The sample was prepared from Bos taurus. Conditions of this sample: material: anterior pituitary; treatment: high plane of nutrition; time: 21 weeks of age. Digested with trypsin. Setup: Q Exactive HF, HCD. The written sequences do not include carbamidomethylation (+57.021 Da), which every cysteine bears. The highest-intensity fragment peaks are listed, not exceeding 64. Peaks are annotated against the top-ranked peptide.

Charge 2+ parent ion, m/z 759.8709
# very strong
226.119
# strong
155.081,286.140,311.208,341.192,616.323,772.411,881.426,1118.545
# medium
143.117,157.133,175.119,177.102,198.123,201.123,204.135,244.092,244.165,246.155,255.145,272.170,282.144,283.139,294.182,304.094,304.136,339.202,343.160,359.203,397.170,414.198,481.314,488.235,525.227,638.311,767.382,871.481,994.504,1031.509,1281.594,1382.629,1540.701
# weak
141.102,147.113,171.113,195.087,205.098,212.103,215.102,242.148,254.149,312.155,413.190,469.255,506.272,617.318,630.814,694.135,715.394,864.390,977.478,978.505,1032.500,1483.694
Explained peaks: y1 +R (175.119); y2 +P (272.170); y3 +S (359.203); y4 +F (506.272); y7 +GGF (767.382); y8 +N (881.426); y9 +I (994.504); b3 +(pyro)-QAV (282.144); b4 +D (397.170); b5 +Q (525.227); b6 +I (638.311); y2-NH3 (255.145); y3-H2O (341.192); y8-NH3 (864.390); y9-NH3 (977.478); a2 (155.081); a3 (254.149); int. AVD (286.140); int. VDQ (343.160); int. AVDQ (414.198)
Best candidate: (pyro)-QAVDQINGGFFSPR
Certainty: near certain, 99%
Mods: cyclisation to pyroglutamate on the N-terminus | Protein match: Glycogen phosphorylase, brain form (PYGB, Q3B7M9) | Protein positions: 741-754 | Species: Bos taurus | Order taken from the database: Q1-V3, G8-F10
Likely interfering peptide: GPAIGIDLGTTYSCVGVFQHGK, charge 3, m/z 759.72; its peaks: y1 (147.113); y2 (204.135); b3 (226.119); b4 (339.202); y7 (772.411); y9 (1031.509); y11 (1281.594); y13 (1483.694)